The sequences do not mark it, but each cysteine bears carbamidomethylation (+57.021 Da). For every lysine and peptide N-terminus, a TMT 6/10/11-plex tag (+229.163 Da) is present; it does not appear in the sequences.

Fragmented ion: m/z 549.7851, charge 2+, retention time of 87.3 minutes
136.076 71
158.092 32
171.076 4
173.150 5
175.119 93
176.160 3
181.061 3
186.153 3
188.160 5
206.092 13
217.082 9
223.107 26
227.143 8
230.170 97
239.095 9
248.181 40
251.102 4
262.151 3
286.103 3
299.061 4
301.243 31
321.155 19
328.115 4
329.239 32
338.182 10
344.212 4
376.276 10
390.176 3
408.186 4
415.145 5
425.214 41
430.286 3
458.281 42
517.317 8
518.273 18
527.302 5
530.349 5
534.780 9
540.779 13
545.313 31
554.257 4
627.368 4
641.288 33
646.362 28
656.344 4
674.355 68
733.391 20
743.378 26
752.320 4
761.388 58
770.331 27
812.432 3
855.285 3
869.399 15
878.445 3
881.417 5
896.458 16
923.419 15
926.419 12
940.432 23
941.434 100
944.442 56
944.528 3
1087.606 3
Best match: VESESYR (confidence 99%)
PTMs: only the fixed ones
Elemental formula: C44[13C]4H76N11[15N]O17
Backbone bonds with an ion: 6 of 6
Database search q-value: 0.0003
From protein: Enolase-phosphatase E1 (ENOPH1, Q9UHY7)
Position in protein: 188-194
Protein's organism: Homo sapiens
Observed mass: 1097.556 Da
Interpreted peaks: 136.076 = imm. Y, 158.092 = y1-NH3+, 175.119 = y1+, 217.082 = internal-ES, 223.107 = internal-SY-CO, 230.170 = whole tag, 251.102 = internal-SY, 301.243 = a1+, 321.155 = y2-NH3+, 329.239 = b1+, 338.182 = y2+, 408.186 = y3-NH3+, 425.214 = y3+, 430.286 = a2+, 458.281 = b2+, 517.317 = a3+, 527.302 = b3-H2O+, 540.779 = parent-H2O++, 545.313 = b3+, 554.257 = y4+, 641.288 = y5+, 646.362 = a4+, 656.344 = b4-H2O+, 674.355 = b4+, 733.391 = a5+, 743.378 = b5-H2O+, 752.320 = y6-H2O+, 761.388 = b5+, 770.331 = y6+

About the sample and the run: organism=Homo sapiens. Experimental condition: material: lung tissue; clinical group: never-smoker lung adenocarcinoma without EGFR or ALK alteration; extract: tryptic peptides, high-pH reversed-phase fraction, global proteome; fraction: 12. The proteins had been digested by trypsin. Acquisition: HCD on Q Exactive.